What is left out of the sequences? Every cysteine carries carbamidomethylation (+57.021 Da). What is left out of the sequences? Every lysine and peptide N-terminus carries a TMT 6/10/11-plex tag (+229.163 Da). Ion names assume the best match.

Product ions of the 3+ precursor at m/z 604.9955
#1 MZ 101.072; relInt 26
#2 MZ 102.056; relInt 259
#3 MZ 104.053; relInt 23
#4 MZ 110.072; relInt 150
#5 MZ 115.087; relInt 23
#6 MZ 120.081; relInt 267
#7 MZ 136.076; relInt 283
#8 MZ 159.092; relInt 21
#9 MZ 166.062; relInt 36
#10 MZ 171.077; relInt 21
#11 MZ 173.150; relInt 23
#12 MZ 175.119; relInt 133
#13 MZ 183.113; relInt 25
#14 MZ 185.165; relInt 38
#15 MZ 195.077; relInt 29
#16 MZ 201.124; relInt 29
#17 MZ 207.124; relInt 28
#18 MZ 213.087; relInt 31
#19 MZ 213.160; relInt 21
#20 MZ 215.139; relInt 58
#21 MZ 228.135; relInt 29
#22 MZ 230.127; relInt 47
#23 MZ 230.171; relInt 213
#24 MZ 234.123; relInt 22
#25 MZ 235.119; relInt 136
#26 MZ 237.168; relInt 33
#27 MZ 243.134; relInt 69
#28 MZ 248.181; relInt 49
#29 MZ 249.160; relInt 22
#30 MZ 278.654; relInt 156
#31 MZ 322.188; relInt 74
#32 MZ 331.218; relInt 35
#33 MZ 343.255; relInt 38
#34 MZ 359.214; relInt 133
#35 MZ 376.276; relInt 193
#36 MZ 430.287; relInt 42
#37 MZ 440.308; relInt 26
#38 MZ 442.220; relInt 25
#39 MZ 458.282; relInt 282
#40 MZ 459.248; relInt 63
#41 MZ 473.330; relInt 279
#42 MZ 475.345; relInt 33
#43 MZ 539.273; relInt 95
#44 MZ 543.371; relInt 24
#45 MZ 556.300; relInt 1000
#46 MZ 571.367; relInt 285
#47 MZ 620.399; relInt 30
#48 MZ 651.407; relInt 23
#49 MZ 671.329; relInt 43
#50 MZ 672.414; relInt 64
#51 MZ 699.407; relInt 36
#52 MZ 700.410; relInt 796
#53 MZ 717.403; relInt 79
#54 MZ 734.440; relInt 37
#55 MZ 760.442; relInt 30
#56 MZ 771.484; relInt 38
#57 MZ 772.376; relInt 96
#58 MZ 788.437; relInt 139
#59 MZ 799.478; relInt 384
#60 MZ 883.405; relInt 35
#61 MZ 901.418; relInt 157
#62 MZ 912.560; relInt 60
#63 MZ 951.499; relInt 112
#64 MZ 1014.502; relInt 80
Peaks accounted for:
y1: 175.119
y2: 322.188
y3: 459.248
y3^2: 230.127
y4: 556.300
y4^2: 278.654
y5: 671.329
y6: 772.376
y7: 901.418
y8: 1014.502
b1: 359.214
b2: 458.282
b3: 571.367
b4: 700.410
b5: 799.478
b6: 912.560
y3-NH3: 442.220
y4-NH3: 539.273
y7-H2O: 883.405
a1: 331.218
a2: 430.287
a3: 543.371
a4: 672.414
a5: 771.484
int VI-CO: 185.165
int PH-CO: 207.124
int DP: 213.087
int VI: 213.160
int IE-CO: 215.139
int PH: 235.119
int IE: 243.134
immonium E: 102.056
immonium H: 110.072
immonium F: 120.081
intact tag: 230.171
Ranking:
  EVIEVLETDPHFR - 99%
PTMs: only the fixed ones
Elemental formula: C79[13C]4H130N19[15N]O25
Calculated mass: 1811.9621 Da
Mass error: +1.4 ppm
Intensity explained: 76%
Cleavages seen: 12 of 12
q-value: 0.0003
From protein: Nucleobindin-1 (NUCB1, A0A669FA71)
Location: 52-64

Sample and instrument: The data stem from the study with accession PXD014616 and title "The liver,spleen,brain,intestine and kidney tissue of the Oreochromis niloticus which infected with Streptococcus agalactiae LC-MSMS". This one is from Oreochromis niloticus niloticus. Sample details: fraction: 5. The enzyme used for digestion was trypsin. Fragmentation by HCD; spectra measured on Q Exactive.